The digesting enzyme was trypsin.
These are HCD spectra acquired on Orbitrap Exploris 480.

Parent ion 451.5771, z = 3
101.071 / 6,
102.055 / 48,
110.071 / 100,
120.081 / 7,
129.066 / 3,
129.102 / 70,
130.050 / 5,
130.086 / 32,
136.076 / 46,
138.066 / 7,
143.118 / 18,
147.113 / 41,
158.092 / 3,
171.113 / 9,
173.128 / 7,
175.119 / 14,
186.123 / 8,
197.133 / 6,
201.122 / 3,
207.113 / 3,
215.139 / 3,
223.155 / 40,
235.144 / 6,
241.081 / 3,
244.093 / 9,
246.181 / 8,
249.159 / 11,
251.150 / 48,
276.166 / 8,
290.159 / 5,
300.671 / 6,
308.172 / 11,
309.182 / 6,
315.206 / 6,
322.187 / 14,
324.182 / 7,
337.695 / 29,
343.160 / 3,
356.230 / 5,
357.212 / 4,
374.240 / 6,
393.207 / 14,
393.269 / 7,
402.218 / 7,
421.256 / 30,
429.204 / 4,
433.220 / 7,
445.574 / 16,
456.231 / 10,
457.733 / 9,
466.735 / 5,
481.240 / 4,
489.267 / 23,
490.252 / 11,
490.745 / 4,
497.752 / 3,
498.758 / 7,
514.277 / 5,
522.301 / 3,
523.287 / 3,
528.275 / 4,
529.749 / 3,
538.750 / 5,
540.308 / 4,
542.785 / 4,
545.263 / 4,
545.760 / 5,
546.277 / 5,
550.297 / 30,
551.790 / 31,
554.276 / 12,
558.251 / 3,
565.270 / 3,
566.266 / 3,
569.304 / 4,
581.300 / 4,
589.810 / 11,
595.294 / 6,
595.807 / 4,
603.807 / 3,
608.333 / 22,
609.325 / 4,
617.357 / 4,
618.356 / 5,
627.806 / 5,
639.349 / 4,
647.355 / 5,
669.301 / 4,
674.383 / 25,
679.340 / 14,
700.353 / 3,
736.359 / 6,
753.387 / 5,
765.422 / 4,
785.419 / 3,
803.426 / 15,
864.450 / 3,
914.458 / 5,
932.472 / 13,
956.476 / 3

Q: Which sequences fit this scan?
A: HLGIEEGKDQVK
Match probability: 0.99

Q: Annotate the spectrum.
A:
Imm-Q	101.07
Imm-E	102.06
Imm-H	110.07
y(1)-H2O	129.10
y(1)-NH3	130.09
int LG-CO	143.12
y(1)	147.11
int LG	171.11
int GK	186.12
a(2)	223.16
int DQ	244.09
y(2)	246.18
b(2)	251.15
b(3)-H2O	290.16
y(5)-NH3^2	300.67
b(3)	308.17
y(5)^2	309.18
y(6)^2	337.70
int DQV	343.16
y(3)-H2O	356.23
y(3)-NH3	357.21
y(3)	374.24
y(7)-H2O^2	393.21
y(7)^2	402.22
b(4)	421.26
p-H2O^3	445.57
y(8)-H2O^2	457.73
y(8)^2	466.74
b(9)-H2O^2	481.24
y(4)	489.27
y(9)-H2O^2	514.28
a(5)	522.30
y(10)-H2O^2	542.79
b(10)-NH3^2	545.76
b(5)	550.30
y(10)^2	551.79
b(10)^2	554.28
b(11)-NH3^2	595.29
b(11)^2	603.81
y(11)^2	608.33
y(5)	617.36
y(6)	674.38
b(6)	679.34
b(7)	736.36
y(7)-H2O	785.42
y(7)	803.43
b(8)	864.45
y(8)-H2O	914.46
y(8)	932.47

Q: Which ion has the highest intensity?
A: The peak at m/z 110.071 is assigned to Imm-H, which represents the immonium ion of histidine.

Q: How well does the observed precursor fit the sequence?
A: Calc. m/z 451.5771, error -0.1 ppm.

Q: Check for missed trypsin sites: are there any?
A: 1 missed, following K8.

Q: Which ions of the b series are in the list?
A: b2, b3, b4, b5, b6, b7, b8, b10 and b11.